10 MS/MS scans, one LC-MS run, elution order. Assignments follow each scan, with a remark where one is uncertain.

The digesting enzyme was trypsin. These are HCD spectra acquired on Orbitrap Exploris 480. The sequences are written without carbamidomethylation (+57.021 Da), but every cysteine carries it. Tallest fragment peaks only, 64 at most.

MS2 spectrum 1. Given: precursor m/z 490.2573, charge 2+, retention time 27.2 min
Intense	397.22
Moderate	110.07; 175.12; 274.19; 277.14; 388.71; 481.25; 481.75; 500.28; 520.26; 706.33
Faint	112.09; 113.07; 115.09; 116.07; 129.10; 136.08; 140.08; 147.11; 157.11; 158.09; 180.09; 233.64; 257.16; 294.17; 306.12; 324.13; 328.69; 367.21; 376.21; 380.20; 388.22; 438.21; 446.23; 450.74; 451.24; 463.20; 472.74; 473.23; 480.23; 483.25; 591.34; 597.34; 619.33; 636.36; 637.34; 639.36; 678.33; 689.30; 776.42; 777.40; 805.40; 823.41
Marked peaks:
175.12 y1
274.19 y2
500.28 y4
328.69 y5++
397.22 y6++
324.13 b3
480.23 b4
706.33 b6
805.40 b7
157.11 y1-H2O
158.09 y1-NH3
257.16 y2-NH3
483.25 y4-NH3
639.36 y5-NH3
776.42 y6-NH3
388.22 y6-H2O++
388.71 y6-NH3++
446.23 y7-NH3++
306.12 b3-H2O
463.20 b4-NH3
689.30 b6-NH3
678.33 a6
777.40 a7
481.25 precursor-H2O++
481.75 precursor-NH3++
294.17 internal-HR
520.26 internal-HRPE
110.07 Imm-H
112.09 Imm-R-NH3
Candidate: ADHRPEVR
Probability correct: 99%

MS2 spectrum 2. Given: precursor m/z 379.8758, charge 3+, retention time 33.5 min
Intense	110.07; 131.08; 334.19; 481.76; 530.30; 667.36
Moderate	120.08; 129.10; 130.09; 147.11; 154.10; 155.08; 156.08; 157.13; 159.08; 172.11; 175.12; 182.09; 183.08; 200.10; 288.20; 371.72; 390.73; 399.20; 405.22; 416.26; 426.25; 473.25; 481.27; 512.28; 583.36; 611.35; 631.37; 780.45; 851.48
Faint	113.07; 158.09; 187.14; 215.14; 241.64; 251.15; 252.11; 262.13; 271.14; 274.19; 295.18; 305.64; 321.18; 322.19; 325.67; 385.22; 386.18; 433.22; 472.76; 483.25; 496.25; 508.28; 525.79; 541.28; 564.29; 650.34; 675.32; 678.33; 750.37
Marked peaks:
175.12 y1
288.20 y2
416.26 y3
530.30 y4
667.36 y5
334.19 y5++
780.45 y6
390.73 y6++
851.48 y7
426.25 y7++
525.79 y9++
159.08 b2
158.09 y1-NH3
650.34 y5-NH3
325.67 y5-NH3++
481.76 y8-NH3++
473.25 b9-H2O++
131.08 a2
172.11 internal-AQ-CO
200.10 internal-AQ
251.15 internal-IH
252.11 internal-HN
271.14 internal-AQA
322.19 internal-AIH
110.07 Imm-H
Candidate: SAQAIHNQIR
Probability correct: 99%

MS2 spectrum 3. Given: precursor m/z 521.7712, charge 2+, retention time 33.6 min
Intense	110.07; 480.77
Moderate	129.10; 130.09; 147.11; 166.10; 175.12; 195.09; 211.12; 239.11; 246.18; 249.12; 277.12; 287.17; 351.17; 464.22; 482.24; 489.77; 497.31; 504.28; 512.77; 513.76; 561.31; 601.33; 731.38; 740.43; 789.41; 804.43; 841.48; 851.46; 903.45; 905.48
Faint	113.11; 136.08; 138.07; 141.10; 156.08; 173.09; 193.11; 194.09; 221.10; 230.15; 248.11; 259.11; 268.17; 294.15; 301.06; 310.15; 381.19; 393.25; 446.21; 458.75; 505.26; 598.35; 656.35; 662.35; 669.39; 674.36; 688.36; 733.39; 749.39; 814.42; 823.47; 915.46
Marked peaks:
147.11 y1
294.15 y2
351.17 y3
561.31 y5
662.35 y6
733.39 y7
804.43 y8
905.48 y9
239.11 b2
310.15 b3
381.19 b4
482.24 b5
749.39 b8
129.10 y1-H2O
130.09 y1-NH3
230.15 y2-CH4SO
277.12 y2-NH3
287.17 y3-CH4SO
497.31 y5-CH4SO
598.35 y6-CH4SO
669.39 y7-CH4SO
740.43 y8-CH4SO
841.48 y9-CH4SO
221.10 b2-H2O
464.22 b5-H2O
674.36 b7-H2O
731.38 b8-H2O
211.12 a2
489.77 precursor-CH4SO++
512.77 precursor-H2O++
173.09 internal-TA
268.17 internal-PLG
110.07 Imm-H
Candidate: HTAATPLGM(+15.99)K
Probability correct: 99%

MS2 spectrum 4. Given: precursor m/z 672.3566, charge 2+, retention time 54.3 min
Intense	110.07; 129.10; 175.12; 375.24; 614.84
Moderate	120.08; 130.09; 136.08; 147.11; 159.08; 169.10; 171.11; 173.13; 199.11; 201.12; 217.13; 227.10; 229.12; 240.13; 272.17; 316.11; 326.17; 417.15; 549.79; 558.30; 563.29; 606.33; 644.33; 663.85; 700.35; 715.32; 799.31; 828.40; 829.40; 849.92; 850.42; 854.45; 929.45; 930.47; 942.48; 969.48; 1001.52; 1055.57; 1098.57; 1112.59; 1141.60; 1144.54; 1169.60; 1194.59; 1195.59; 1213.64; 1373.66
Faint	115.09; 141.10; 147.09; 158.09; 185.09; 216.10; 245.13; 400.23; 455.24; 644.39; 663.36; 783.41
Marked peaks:
175.12 y1
375.24 y3
644.33 y6
558.30 y10++
614.84 y11++
229.12 b2
326.17 b3
854.45 b8
969.48 b9
1169.60 b11
158.09 y1-NH3
783.41 y7-NH3
930.47 y8-NH3
1001.52 y9-NH3
1098.57 y10-NH3
549.79 y10-NH3++
606.33 y11-NH3++
201.12 a2
1141.60 a11
663.36 precursor-H2O++
663.85 precursor-NH3++
141.10 internal-PA-CO
169.10 internal-PA
120.08 Imm-F
Candidate: DLPAFRPGDTVR
Probability correct: 99%

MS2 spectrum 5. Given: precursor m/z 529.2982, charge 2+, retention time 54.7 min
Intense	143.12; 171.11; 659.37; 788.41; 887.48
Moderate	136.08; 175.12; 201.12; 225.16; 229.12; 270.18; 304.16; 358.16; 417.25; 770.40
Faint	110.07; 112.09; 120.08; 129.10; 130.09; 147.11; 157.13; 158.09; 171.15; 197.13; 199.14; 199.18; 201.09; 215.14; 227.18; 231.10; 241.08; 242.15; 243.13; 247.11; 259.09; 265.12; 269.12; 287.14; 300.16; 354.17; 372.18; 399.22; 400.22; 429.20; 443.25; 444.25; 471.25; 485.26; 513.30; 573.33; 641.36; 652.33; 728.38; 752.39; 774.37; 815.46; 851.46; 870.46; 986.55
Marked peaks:
175.12 y1
304.16 y2
417.25 y3
659.37 y5
788.41 y6
887.48 y7
444.25 y7++
986.55 y8
171.11 b2
270.18 b3
399.22 b4
158.09 y1-NH3
287.14 y2-NH3
400.22 y3-NH3
513.30 y4-NH3
770.40 y6-H2O
870.46 y7-NH3
143.12 a2
171.15 internal-VV-CO
199.14 internal-VV
199.18 internal-II-CO
201.12 internal-VE-CO
215.14 internal-EI-CO
227.18 internal-II
229.12 internal-VE
231.10 internal-EE-CO
241.08 internal-EE-H2O
243.13 internal-EI
259.09 internal-EE
354.17 internal-EEI-H2O
358.16 internal-VEE
372.18 internal-EEI
471.25 internal-VEEI
485.26 internal-EEII
112.09 Imm-R-NH3
Candidate: AVVEEIIER
Probability correct: 99%

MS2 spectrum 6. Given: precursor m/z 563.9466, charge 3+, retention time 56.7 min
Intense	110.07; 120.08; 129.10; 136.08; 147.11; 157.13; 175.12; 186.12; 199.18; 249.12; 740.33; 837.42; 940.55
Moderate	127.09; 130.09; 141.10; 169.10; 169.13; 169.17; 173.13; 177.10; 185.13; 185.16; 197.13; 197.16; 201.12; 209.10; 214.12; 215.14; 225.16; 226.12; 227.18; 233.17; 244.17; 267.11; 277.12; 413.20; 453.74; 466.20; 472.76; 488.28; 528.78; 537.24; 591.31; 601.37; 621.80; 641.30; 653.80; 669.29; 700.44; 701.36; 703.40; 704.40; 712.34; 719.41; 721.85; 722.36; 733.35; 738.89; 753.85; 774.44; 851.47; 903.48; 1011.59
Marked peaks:
147.11 y1
641.30 y5
837.42 y7
209.10 b2
669.29 b7
740.33 b8
129.10 y1-H2O
130.09 y1-NH3
722.36 y6-H2O
537.24 b6-H2O
712.34 a8
413.20 internal-PVSE
110.07 Imm-H
120.08 Imm-F
Candidate: HATGTSNAIPVSEMFK
Probability correct: 90%

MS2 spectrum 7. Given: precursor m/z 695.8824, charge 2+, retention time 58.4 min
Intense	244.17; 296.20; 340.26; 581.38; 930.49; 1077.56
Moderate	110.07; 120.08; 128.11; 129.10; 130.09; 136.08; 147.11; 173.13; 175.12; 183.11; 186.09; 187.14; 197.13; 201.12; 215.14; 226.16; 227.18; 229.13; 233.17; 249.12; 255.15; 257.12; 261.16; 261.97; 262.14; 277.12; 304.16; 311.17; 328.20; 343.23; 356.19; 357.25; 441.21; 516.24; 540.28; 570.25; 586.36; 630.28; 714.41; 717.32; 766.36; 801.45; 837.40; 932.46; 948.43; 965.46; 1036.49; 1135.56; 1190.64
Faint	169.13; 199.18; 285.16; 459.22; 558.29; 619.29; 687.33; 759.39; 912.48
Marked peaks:
147.11 y1
244.17 y2
343.23 y3
586.36 y6
714.41 y7
801.45 y8
930.49 y9
1077.56 y10
1190.64 y11
201.12 b2
129.10 y1-H2O
130.09 y1-NH3
226.16 y2-H2O
912.48 y9-H2O
183.11 b2-H2O
296.20 b3-H2O
173.13 a2
169.13 internal-VP-CO
186.09 internal-QG
187.14 internal-TL-CO
197.13 internal-VP
215.14 internal-TL
233.17 internal-LF-CO
249.12 internal-FE-CO
261.16 internal-LF
277.12 internal-FE
120.08 Imm-F
Candidate: VTLFESQGSVVPK
Probability correct: 99%

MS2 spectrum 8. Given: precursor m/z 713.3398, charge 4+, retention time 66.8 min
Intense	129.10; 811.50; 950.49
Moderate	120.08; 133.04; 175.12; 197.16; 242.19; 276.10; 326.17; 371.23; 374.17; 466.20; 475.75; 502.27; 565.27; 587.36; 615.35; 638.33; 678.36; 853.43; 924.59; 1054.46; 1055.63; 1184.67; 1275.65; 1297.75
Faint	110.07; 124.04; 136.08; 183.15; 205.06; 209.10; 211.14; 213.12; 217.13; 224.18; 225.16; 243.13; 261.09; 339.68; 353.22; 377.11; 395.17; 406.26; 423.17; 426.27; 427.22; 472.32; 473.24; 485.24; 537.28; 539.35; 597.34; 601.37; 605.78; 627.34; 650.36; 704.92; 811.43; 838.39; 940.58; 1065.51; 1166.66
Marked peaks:
175.12 y1
627.34 y5
853.43 y7
427.22 y7++
950.49 y8
475.75 y8++
1065.51 y9
1275.65 y11
638.33 y11++
209.10 b2
466.20 b5
565.27 b6
678.36 b7
339.68 b7++
838.39 b8
1054.46 b10
605.78 b12++
537.28 a6
650.36 a7
276.10 internal-GM(+15.99)A
326.17 internal-PLD
374.17 internal-ELM
377.11 internal-CTD
423.17 internal-GM(+15.99)AF
473.24 internal-FPLD
110.07 Imm-H
120.08 Imm-F
133.04 Imm-C(cam)
Candidate: HAGAEVICTDVGM(+15.99)AFPLDPPELMAHR
Probability correct: 99%
Apparently also in the isolation window: KLEMIPLEVVVR [z=2] - b2 242.19, b3 371.23, y4 472.32, b4 502.27, y5 601.37, b5 615.35, y7 811.50, y8 924.59, y9 1055.63, y10 1184.67, y11 1297.75

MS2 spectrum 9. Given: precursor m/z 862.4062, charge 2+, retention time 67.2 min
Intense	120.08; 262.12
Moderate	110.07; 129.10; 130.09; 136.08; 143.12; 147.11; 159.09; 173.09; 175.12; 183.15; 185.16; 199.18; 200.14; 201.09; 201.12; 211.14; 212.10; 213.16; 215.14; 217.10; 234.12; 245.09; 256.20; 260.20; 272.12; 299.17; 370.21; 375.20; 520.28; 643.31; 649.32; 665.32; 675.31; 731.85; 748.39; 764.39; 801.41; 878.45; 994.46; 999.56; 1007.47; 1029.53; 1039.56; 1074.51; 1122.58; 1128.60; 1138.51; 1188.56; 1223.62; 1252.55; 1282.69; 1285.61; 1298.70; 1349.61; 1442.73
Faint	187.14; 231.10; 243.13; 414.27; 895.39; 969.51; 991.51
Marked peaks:
147.11 y1
260.20 y2
520.28 y4
649.32 y5
748.39 y6
1138.51 y9
1252.55 y10
1349.61 y11
675.31 y11++
731.85 y12++
262.12 b2
375.20 b3
129.10 y1-H2O
130.09 y1-NH3
1074.51 y9-CH4SO
1188.56 y10-CH4SO
1285.61 y11-CH4SO
643.31 y11-CH4SO++
245.09 b2-NH3
234.12 a2
183.15 internal-LP-CO
211.14 internal-LP
212.10 internal-PN
120.08 Imm-F
Candidate: FNLPNM(+15.99)NEVEEMIK
Probability correct: 50%
Competing matches: FNLPNMNEVEEM(+15.99)IK 45%
Positional isomers that this scan does not fully resolve.

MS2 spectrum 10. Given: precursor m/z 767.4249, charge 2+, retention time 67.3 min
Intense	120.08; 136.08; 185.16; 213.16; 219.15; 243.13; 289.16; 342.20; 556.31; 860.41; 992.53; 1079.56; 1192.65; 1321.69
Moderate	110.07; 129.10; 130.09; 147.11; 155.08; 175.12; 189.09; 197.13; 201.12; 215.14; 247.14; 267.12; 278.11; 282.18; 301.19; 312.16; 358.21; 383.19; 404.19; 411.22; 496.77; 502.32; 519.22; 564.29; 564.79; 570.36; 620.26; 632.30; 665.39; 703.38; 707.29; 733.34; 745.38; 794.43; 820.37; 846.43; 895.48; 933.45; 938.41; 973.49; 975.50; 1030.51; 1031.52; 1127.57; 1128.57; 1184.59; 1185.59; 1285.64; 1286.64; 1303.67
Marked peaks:
147.11 y1
502.32 y4
665.39 y5
794.43 y6
895.48 y7
992.53 y8
496.77 y8++
1079.56 y9
1192.65 y10
1321.69 y11
213.16 b2
342.20 b3
129.10 y1-H2O
130.09 y1-NH3
975.50 y8-NH3
1303.67 y11-H2O
185.16 a2
201.12 internal-LS
215.14 internal-LE-CO
243.13 internal-LE
620.26 internal-PTEYE
733.34 internal-PTEYEL
136.08 Imm-Y
Candidate: VLELSPTEYELLK
Probability correct: 99%